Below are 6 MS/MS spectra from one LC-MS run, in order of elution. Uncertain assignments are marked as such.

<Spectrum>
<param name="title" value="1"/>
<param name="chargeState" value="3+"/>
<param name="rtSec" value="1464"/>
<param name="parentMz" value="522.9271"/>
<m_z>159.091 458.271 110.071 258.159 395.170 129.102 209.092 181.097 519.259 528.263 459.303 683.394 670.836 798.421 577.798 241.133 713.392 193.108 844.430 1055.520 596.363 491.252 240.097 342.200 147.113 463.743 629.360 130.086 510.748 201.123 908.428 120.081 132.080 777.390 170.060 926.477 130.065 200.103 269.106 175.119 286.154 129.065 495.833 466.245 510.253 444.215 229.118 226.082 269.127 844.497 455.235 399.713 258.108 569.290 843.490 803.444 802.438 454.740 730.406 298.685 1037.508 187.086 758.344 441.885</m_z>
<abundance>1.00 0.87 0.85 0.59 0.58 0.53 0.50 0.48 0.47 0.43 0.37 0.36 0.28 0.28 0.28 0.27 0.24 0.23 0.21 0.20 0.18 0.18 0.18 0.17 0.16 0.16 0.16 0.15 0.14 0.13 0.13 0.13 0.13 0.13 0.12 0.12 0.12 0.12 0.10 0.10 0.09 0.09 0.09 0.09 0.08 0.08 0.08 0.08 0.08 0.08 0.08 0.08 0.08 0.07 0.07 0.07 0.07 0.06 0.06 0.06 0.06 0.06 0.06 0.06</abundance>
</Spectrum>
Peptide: EPWVEQDSHGRVK
Confidence: 99%
Protein match: 4-hydroxyphenylpyruvate dioxygenase (hpda, A0A671TRB6)
Explained peaks:
159.091  imm(W)
110.071  imm(H)
258.159  int(WV-28)
395.170  b3-18
129.102  y1-18
209.092  b2-18
519.259  y9-18(2+)
528.263  y9(2+)
459.303  y4
683.394  y6
670.836  y11(2+)
798.421  y7
577.798  y10(2+)
1055.520  y9
596.363  y5
240.097  int(EQ-18)
342.200  y6(2+)
147.113  y1
463.743  y8(2+)
130.086  y1-17
201.123  int(VE-28)
926.477  y8
286.154  int(WV)
229.118  int(VE)
399.713  y7(2+)
258.108  int(EQ)
569.290  y10-17(2+)
454.740  y8-18(2+)
298.685  y5(2+)
1037.508  y9-18

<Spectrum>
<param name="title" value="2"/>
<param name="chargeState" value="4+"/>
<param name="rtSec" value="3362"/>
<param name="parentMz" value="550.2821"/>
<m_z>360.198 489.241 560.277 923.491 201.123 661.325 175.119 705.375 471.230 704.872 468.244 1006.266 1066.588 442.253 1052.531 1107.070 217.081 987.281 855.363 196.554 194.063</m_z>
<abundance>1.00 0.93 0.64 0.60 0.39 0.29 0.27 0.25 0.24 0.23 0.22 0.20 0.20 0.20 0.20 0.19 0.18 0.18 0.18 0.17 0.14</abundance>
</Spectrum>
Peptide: DLKEPDRVLIGGDETAEGQR
Confidence: 90%
Protein match: UDP-glucose 6-dehydrogenase (UGDH, A0A671TG35)
Explained peaks:
360.198  y3
489.241  y4
560.277  y5
201.123  a2
661.325  y6
175.119  y1
705.375  b13(2+) M+1
471.230  y4-18
704.872  b13(2+)
468.244  b4-18
1066.588  b9

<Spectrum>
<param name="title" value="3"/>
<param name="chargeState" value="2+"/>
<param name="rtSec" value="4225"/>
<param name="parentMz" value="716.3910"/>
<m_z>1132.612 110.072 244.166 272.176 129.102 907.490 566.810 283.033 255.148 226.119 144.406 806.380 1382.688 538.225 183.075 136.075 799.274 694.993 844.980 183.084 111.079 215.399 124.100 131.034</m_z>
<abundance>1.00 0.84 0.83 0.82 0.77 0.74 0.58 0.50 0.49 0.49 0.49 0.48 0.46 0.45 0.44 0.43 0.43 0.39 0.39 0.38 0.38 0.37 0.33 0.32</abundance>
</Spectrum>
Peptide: WLPQNDLLAHPK
Confidence: 90%
Protein match: UDP-glucuronosyltransferase (UGT1A1, A0A671XNX3)
Explained peaks:
1132.612  y10
110.072  imm(H)
244.166  y2
272.176  a2
129.102  y1-18
907.490  y8
566.810  y10(2+)

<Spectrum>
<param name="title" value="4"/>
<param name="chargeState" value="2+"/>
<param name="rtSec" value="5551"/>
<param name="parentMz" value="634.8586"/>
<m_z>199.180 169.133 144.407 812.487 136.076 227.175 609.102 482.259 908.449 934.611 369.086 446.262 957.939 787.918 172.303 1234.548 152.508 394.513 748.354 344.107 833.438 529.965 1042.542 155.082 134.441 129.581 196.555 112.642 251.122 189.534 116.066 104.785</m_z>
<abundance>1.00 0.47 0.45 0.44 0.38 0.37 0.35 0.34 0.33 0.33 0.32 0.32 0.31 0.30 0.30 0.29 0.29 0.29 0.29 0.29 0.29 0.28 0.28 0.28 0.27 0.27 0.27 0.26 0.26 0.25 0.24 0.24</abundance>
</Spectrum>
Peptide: LLDDPVVADIAK
Confidence: 90%
Protein match: alcohol dehydrogenase (NADP(+)) (zgc:56622, A0A671UPM2)
Explained peaks:
199.180  a2
812.487  y8
227.175  b2
482.259  int(PVVAD)
446.262  y4
1042.542  y10

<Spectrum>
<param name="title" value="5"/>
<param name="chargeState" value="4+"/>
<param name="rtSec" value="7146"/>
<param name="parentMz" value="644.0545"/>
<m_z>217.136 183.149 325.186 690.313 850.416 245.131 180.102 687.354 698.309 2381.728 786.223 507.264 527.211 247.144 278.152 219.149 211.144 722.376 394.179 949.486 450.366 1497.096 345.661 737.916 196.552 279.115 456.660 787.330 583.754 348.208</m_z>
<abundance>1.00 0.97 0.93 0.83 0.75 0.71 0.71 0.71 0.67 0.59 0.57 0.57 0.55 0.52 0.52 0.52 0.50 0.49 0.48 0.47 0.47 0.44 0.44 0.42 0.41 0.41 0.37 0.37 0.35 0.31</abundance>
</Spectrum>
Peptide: IMFVFESPLNPGNEEM[+15.9949]GHHLMK
Confidence: 35%
Runners-up: IM[+15.9949]FVFESPLNPGNEEMGHHLMK (confidence 20%)
Too few site-determining ions to place the modification firmly.
Explained peaks for the first candidate:
217.136  a2
245.131  b2
698.309  y12(2+)
278.152  y2
722.376  y6

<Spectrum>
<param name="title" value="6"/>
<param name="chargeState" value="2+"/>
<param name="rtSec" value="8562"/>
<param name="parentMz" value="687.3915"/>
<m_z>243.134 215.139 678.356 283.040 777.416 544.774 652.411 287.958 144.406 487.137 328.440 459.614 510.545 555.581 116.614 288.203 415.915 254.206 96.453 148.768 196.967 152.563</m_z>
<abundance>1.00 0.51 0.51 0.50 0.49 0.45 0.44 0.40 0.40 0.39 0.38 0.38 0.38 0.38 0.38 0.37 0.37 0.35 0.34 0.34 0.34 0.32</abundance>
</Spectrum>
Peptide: ELLLQVFNEIR
Confidence: 90%
Protein match: Endoplasmic reticulum oxidoreductase 1 beta (ERO1B, A0A671VA84)
Explained peaks:
243.134  b2
215.139  a2
678.356  y5
777.416  y6
288.203  y2

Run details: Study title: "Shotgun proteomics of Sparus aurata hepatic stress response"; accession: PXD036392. Organism of origin: Sparus aurata. Liver proteins extracted in urea/thiourea/CHAPS, cleaned up, SP3 digestion with Trypsin/LysC; 500 ng peptides on nanoLC (50 cm C18 EASY-Spray) coupled to Q Exactive, positive-mode DDA top-10 HCD, label-free. The sample was digested using trypsin. Note that the instrument was Q Exactive.